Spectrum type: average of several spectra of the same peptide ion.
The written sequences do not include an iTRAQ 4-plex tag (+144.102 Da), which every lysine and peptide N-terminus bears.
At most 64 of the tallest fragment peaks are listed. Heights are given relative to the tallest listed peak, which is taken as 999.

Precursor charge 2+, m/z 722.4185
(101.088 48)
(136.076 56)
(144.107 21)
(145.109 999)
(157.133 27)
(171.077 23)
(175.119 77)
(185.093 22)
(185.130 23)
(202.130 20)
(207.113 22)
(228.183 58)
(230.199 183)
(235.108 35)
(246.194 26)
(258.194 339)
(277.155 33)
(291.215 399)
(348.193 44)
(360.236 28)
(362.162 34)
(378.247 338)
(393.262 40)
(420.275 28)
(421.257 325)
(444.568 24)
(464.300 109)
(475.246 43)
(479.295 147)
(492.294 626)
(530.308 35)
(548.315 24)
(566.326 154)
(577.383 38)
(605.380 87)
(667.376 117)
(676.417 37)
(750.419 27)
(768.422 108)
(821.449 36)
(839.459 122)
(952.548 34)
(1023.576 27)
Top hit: LYAIATTSTSK - 99%
Modifications: only the fixed ones | Formula: C59[13C]6H110N14[15N]2O20 | Bonds covered: 10 of 10 | Residues the ladder does not order: none
Peaks accounted for:
291.215,y1+ +K
378.247,y2+ +S
479.295,y3+ +T
566.326,y4+ +S
667.376,y5+ +T
768.422,y6+ +T
839.459,y7+ +A
952.548,y8+ +I
1023.576,y9+ +A
258.194,b1+ +L
421.257,b2+ +Y
492.294,b3+ +A
605.380,b4+ +I
676.417,b5+ +A
360.236,y2-H2O+
548.315,y4-H2O+
750.419,y6-H2O+
821.449,y7-H2O+
230.199,a1+
393.262,a2+
464.300,a3+
577.383,a4+
157.133,internal AI-CO
185.130,internal AI
207.113,internal YA-CO
235.108,internal YA
348.193,internal YAI
136.076,imm. Y
145.109,whole tag

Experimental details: Source species: Arabidopsis thaliana. The experiment used HCD for fragmentation.